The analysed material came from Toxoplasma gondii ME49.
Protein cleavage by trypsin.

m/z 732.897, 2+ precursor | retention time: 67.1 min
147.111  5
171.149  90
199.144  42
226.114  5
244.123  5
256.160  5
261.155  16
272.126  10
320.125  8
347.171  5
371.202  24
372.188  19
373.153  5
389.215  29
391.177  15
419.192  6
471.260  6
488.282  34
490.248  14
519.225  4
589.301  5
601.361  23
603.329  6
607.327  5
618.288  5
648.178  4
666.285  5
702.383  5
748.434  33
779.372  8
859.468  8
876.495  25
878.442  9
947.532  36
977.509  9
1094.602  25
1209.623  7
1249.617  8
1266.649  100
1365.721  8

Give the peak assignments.
y1 at 147.111, y2 at 261.155, y3 at 389.215, y4 at 488.282, y5 at 601.361, y6 at 748.434, y7 at 876.495, y8 at 947.532, y9 at 1094.602, y10 at 1209.623, y11 at 1266.649, y12 at 1365.721, b2 at 199.144, b6 at 589.301, b9 at 977.509, y3-H2O at 371.202, y3-NH3 at 372.188, y4-NH3 at 471.260, y7-NH3 at 859.468, y11-NH3 at 1249.617, a2 at 171.149, int VGD at 272.126, int GDF at 320.125, int FAQ at 347.171, int VGDF at 419.192

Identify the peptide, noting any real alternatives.
* VVGDFAQFLVQNK - almost certain

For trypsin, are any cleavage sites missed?
No.

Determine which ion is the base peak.
The peak at m/z 1266.649 is y11: the last 11 residues (GDFAQFLVQNK), charge 1+.

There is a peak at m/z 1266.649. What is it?
m/z 1266.649, ion y11, the last 11 residues (GDFAQFLVQNK), charge 1+.

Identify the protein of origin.
pyruvate carboxylase (TGME49_284190, S8F846), residues 1127 to 1139.